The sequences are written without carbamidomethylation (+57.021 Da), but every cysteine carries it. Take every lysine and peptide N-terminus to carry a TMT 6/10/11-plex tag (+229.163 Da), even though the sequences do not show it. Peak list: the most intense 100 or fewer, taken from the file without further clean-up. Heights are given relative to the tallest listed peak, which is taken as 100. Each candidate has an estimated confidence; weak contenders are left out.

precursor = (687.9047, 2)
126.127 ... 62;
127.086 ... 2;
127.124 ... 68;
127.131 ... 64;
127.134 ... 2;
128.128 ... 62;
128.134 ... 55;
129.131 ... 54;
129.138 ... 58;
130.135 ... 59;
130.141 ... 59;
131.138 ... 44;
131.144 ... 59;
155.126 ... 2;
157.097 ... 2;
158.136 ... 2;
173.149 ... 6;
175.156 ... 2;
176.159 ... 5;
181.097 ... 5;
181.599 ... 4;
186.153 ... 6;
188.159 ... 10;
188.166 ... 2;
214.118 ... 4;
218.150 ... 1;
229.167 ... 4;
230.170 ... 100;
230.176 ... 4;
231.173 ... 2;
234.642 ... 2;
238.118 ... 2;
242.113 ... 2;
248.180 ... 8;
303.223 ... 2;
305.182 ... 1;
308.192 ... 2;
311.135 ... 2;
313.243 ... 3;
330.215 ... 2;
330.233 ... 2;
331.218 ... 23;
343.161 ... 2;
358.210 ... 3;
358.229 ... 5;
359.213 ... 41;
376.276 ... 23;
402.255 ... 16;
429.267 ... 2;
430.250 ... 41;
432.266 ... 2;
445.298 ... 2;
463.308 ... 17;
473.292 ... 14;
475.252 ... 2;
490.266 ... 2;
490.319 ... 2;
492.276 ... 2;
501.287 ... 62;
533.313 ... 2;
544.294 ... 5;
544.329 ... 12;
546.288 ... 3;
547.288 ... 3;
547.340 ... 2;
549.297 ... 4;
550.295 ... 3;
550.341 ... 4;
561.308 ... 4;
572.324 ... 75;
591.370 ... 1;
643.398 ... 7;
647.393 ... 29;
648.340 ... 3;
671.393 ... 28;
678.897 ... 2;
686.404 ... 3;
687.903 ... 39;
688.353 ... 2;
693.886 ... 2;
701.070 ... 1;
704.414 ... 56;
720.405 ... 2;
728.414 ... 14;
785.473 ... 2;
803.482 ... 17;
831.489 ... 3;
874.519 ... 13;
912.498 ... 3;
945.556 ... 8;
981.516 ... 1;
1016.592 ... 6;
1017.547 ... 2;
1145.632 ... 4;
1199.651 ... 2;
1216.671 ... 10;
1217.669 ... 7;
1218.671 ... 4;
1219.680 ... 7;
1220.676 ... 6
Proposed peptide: EAAAVGPSSK (prob. 0.99)
Mods: only the fixed ones; Bond coverage: 9 of 9; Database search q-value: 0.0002; Protein match: Symplekin scaffold protein (Sympk, A0A0G2K1E5); Position in protein: 1357-1366; Measured neutral mass: 1373.795 Da; Order taken from the database: none
Assignments: 376.276: y1, 463.308: y2, 550.341: y3, 647.393: y4, 704.414: y5, 803.482: y6, 874.519: y7, 945.556: y8, 1016.592: y9, 359.213: b1, 430.250: b2, 501.287: b3, 572.324: b4, 671.393: b5, 728.414: b6, 912.498: b8, 445.298: y2-H2O, 533.313: y3-NH3, 785.473: y6-H2O, 981.516: b9-H2O, 331.218: a1, 402.255: a2, 473.292: a3, 544.329: a4, 643.398: a5, 678.897: precursor-H2O++, 687.903: precursor++, 157.097: int VG, 214.118: int AAA, 242.113: int GPS, 230.170: whole tag, 126.127: reporter, 127.124: reporter, 127.131: reporter, 127.134: reporter, 128.128: reporter, 128.134: reporter, 129.131: reporter, 129.138: reporter, 130.135: reporter, 130.141: reporter, 131.138: reporter, 131.144: reporter, 231.173: whole tag iso1

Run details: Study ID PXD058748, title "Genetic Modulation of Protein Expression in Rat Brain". Source organism: Rattus norvegicus. Conditions of this sample: material: whole brain. Proteins were proteolysed with trypsin. Acquisition details: instrument Orbitrap Fusion, fragmentation HCD.